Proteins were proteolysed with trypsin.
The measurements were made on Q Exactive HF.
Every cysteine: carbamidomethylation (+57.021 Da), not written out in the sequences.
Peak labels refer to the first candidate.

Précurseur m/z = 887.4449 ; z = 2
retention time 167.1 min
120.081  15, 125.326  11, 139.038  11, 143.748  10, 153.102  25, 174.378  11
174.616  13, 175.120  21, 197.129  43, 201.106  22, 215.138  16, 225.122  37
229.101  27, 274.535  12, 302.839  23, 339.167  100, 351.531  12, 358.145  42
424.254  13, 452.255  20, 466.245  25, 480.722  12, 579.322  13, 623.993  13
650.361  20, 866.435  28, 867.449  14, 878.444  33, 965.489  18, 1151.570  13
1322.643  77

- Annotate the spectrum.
  175.120 is y1, 197.129 is a2, 201.106 is internal PM-CO, 225.122 is b2, 229.101 is internal PM, 339.167 is b3, 358.145 is internal PME, 424.254 is a4, 452.255 is b4, 466.245 is y3, 579.322 is y4, 650.361 is y5, 866.435 is y7, 878.444 is parent-H2O^2+, 965.489 is y8, 1322.643 is y11

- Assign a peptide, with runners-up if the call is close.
  - [Gln->pyro-Glu]-QINLPMEVSEAIYQR [0.99]

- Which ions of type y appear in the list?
  y1, y3, y4, y5, y7, y8 and y11.